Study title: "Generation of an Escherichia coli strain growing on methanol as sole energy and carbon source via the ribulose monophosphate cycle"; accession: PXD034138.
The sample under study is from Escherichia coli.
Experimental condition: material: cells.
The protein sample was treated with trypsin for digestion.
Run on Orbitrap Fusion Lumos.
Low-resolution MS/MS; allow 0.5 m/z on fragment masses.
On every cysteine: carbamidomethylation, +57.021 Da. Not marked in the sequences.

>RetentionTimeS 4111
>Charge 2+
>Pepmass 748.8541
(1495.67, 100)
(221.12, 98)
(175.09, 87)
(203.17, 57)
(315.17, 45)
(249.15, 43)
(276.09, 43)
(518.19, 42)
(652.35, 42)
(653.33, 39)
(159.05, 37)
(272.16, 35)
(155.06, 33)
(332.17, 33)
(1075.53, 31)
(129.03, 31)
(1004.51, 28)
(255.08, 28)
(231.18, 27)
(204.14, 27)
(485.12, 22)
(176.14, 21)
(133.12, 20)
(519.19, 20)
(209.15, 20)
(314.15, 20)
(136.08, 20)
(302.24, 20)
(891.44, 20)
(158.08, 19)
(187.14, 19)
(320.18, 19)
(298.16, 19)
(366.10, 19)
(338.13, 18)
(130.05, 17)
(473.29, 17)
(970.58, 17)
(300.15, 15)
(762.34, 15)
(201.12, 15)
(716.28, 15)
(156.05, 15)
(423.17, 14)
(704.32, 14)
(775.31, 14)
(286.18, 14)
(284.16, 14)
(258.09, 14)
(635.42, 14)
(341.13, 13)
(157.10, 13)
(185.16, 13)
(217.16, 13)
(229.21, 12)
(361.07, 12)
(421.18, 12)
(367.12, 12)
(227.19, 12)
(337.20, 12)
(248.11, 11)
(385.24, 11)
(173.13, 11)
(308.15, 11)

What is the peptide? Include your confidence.
TFAETATAGEWQGK
Probability: 99%

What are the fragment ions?
y3+ (332.17) | y4+ (518.19) | y6+ (704.32) | b2+ (249.15) | b3+ (320.18) | y1-H2O+ (129.03) | y2-NH3+ (187.14) | y3-H2O+ (314.15) | y3-NH3+ (315.17) | b2-H2O+ (231.18) | b3-H2O+ (302.24) | a2+ (221.12) | a4+ (421.18) | y7+ or b8-H2O+ (775.31) | W immonium (159.05)

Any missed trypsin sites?
None were missed.

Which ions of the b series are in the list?
b2 and b3.

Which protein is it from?
Alkaline phosphatase (phoA, P00634), residues 232 to 245 (shared; other genes: 1).

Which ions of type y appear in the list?
y3, y4 and y6.